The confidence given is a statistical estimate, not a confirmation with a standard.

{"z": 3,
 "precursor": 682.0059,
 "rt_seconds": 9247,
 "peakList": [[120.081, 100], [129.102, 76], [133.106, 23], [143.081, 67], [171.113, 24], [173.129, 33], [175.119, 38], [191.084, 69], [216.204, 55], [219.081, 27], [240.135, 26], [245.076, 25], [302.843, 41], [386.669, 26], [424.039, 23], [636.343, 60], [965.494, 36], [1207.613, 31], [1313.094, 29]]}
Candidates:
- SMVDEFKEISEINALYR	probable, 90%
Mods: none; Molecular formula: C90H142N22O30S; Calculated monoisotopic mass: 2042.9983 Da; Intensity explained: 48%; Cleavages seen: 5 of 16; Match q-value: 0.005; Protein: Exported protein (PMI1965, B4F0I3); Protein's organism: Proteus mirabilis; Measured neutral mass: 2042.996 Da
Peak assignments: 175.119: y1 +R; 636.343: y5; 965.494: y8 +SEI; 1207.613: y10 +EI; 219.081: b2 +SM; 191.084: a2; 245.076: int. DE; 120.081: imm(F)

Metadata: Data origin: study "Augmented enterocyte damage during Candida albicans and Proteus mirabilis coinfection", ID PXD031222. Species listed for the study: Candida albicans and Proteus mirabilis HI4320. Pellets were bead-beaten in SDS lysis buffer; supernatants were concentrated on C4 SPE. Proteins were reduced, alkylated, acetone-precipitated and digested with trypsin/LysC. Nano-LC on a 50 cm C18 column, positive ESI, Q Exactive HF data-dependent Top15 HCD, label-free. Recorded for this sample: strain: HI4320; medium: KBM cell culture medium; treatment: none (unconditioned medium); time: 5 h. Digestion protease: trypsin. Instrument used: Q Exactive HF.